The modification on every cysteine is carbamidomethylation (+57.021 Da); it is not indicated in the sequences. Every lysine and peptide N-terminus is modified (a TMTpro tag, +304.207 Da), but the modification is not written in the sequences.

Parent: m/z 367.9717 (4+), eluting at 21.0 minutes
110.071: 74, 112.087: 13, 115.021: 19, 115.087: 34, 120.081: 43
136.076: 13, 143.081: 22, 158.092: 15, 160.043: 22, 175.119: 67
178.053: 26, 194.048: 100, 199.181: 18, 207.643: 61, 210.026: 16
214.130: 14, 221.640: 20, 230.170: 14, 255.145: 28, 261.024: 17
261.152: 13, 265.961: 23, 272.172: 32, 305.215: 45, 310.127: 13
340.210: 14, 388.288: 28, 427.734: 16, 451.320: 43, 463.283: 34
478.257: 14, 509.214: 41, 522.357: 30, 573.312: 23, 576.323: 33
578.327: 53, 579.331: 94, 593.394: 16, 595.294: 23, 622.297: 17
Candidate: HKGEHPR, probability 0.95
PTMs: only the fixed ones | Molecular formula: C52[13C]14H107N17[15N]4O16 | Monoisotopic mass: 1467.8556 Da | Error: +1.4 ppm | Protein match: Formimidoyltransferase-cyclodeaminase (Ftcd, Q91XD4) | Protein positions: 78-84 | Neutral mass: 1467.858 Da
Matched peaks:
m/z 110.071: imm H
m/z 175.119: y1+
m/z 305.215: whole tag
m/z 272.172: y2+
m/z 255.145: y2-NH3+
m/z 595.294: y5+
m/z 221.640: b1++
m/z 158.092: y1-NH3+
m/z 112.087: imm R-NH3

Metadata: Organisms in this study: Acyrthosiphon pisum and Mus musculus. The sample: material: tissue membrane protein fraction (pooled TMT mix of six tissues); tmt channels: kidney, heart, brain, liver, brown adipose tissue, white adipose tissue (2 replicates each), tissue mixture; extract: SDC-ACE enriched de-palmitoylated peptides; method: TMTpro labelling, high pH RP fractionation, Orbitrap Exploris 480, HCD; fraction: high pH fraction 04. Digestion protease: trypsin. Peptide fragmentation: HCD.